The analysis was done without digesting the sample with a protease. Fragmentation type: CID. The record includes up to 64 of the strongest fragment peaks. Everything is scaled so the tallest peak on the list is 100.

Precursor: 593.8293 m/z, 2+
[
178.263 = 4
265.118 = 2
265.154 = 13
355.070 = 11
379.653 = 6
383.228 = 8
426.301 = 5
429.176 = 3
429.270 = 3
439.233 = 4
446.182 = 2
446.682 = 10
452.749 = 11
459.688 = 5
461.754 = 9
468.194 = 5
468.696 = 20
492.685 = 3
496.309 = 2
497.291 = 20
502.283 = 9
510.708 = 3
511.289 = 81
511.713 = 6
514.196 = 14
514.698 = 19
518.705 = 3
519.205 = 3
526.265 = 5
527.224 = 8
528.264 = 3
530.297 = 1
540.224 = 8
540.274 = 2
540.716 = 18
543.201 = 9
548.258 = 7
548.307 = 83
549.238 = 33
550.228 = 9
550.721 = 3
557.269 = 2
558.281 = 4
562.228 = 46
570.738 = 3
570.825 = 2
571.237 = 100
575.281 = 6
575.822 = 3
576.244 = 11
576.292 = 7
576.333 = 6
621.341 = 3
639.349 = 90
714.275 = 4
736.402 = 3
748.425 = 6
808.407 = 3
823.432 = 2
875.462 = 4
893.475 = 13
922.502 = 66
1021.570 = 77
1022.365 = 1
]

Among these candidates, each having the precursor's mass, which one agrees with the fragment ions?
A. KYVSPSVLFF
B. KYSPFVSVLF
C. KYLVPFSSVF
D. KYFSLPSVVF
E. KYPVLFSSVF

Choice D, KYFSLPSVVF. Matches (b and y ions) = 2 for A, 2 for B, 6 for C, 12 for D and 6 for E.

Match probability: 99%
Explained peaks:
| m/z | ion |
|---|---|
| 265.154 | y2 |
| 383.228 | internal PSVV |
| 439.233 | b3 |
| 452.749 | b8-18^2 |
| 461.754 | b8^2 |
| 502.283 | b9-18^2 |
| 511.289 | b9^2 |
| 526.265 | b4 |
| 530.297 | y5-18 |
| 548.307 | y5 |
| 621.341 | b5-18 |
| 639.349 | b5 |
| 736.402 | b6 |
| 748.425 | y7 |
| 823.432 | b7 |
| 922.502 | b8 |
| 1021.570 | b9 |